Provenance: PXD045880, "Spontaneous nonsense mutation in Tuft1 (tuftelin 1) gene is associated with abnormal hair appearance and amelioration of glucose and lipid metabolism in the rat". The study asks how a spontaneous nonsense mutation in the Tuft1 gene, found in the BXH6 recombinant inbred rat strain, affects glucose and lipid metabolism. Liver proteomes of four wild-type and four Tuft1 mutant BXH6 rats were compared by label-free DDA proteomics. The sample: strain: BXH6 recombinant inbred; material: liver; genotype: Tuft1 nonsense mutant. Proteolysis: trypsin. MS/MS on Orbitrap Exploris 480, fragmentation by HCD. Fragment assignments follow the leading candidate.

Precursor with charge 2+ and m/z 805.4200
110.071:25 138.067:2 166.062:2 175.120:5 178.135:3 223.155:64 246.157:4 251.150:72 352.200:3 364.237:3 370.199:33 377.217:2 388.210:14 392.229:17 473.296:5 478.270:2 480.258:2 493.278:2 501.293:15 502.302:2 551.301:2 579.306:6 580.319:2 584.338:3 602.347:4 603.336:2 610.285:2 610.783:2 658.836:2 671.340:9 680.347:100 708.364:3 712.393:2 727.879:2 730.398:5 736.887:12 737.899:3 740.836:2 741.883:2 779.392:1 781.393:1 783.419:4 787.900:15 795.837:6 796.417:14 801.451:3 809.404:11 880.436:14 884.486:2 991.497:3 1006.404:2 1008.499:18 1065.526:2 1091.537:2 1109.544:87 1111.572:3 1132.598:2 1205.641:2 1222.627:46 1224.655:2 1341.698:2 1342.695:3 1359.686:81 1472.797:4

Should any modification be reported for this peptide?
No modification to report.

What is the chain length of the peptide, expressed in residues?
Peptide length = 14 residues.

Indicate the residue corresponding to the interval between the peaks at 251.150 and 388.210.
Taking the difference yields 137.060, in agreement with histidine (H), residue mass 137.059.

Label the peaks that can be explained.
175.120 -> y1+, 377.217 -> y3+, 478.270 -> y4+, 579.306 -> y5+, 708.364 -> y6+, 809.404 -> y7+, 880.436 -> y8+, 1008.499 -> y9+, 1109.544 -> y10+, 1222.627 -> y11+, 1359.686 -> y12+, 680.347 -> y12++, 736.887 -> y13++, 251.150 -> b2+, 388.210 -> b3+, 501.293 -> b4+, 602.347 -> b5+, 730.398 -> b6+, 1091.537 -> y10-H2O+, 1341.698 -> y12-H2O+, 671.340 -> y12-H2O++, 727.879 -> y13-H2O++, 370.199 -> b3-H2O+, 584.338 -> b5-H2O+, 712.393 -> b6-H2O+, 783.419 -> b7-H2O+, 884.486 -> b8-H2O+, 658.836 -> b12-H2O++, 223.155 -> a2+, 473.296 -> a4+, 796.417 -> parent-H2O++, 352.200 -> int. HIT, 364.237 -> int. IHI, 480.258 -> int. HITQ, 110.071 -> H immonium

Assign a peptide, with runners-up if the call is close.
HIHITQATETTTTR 99%

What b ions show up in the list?
b2, b3, b4, b5 and b6.

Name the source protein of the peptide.
Clathrin interactor 1 (Clint1, A0A0G2JW94), residues 261 to 274; the same sequence is also encoded elsewhere (other genes: 1).

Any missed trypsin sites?
There are none.

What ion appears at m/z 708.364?
At m/z 708.364 the ion is y6+, which denotes the last 6 residues (ETTTTR), charge 1+.